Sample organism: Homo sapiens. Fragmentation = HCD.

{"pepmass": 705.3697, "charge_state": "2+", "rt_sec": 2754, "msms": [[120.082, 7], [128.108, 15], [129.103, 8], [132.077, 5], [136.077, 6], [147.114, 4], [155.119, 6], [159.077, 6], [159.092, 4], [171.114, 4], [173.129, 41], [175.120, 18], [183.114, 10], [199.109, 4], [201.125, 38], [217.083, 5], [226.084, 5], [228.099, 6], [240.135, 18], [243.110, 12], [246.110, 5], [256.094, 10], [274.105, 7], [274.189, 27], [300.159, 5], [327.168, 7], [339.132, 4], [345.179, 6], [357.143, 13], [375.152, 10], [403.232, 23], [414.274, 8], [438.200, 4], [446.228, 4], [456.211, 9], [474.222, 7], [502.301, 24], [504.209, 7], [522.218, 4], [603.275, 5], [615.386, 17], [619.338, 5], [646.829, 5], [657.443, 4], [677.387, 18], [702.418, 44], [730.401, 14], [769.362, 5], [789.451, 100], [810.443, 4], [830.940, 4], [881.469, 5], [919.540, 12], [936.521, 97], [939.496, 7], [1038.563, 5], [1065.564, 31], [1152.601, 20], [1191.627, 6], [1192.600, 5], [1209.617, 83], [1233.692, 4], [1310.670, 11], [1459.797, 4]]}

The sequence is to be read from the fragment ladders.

Precursor neutral mass is 1408.725 Da (m/z 705.3697, charge state 2+).

From the C-terminus, the y series, with water plus one proton (19.018) as its origin:
y1 175.120: +156.102 = R
y2 274.189: +99.069 = V
y3 403.232: +129.043 = E
y4 502.301: +99.069 = V
y5 615.386: +113.085 = L/I
y6 702.418: +87.032 = S
y7 789.451: +87.033 = S
y8 936.521: +147.070 = F
y9 1065.564: +129.043 = E
y10 1152.601: +87.037 = S
y11 1209.617: +57.016 = G
y12 1310.670: +101.053 = T
The gap from the last y ion to the whole peptide (MH+) is 99.06, which corresponds to V

b ions in order from the N-terminus, measured from a proton (1.007):
b2 201.125: +200.118 = maybe L/I + S, or T + V; order not shown
b4 345.179: +144.054 = maybe G + S; order not shown
b5 474.222: +129.043 = E

VTGSEFSSLVEVR matches; calculated mass 1408.720 Da. The ladders do not distinguish L from I.

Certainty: 99%
Peak labels: 175.120 y1 +R; 274.189 y2 +V; 403.232 y3 +E; 502.301 y4 +V; 615.386 y5 +L; 702.418 y6 +S; 789.451 y7 +S; 936.521 y8 +F; 1065.564 y9 +E; 1152.601 y10 +S; 1209.617 y11 +G; 1310.670 y12 +T; 201.125 b2 +VT; 345.179 b4 +GS; 474.222 b5 +E; 1192.600 y11-NH3; 646.829 y12-H2O++; 183.114 b2-H2O; 240.135 b3-H2O; 327.168 b4-H2O; 456.211 b5-H2O; 603.275 b6-H2O; 173.129 a2; 446.228 a5; 159.077 int TG; 217.083 int SE; 228.099 int TGS-H2O; 246.110 int TGS; 256.094 int GSE-H2O; 274.105 int GSE; 375.152 int TGSE; 120.082 imm. F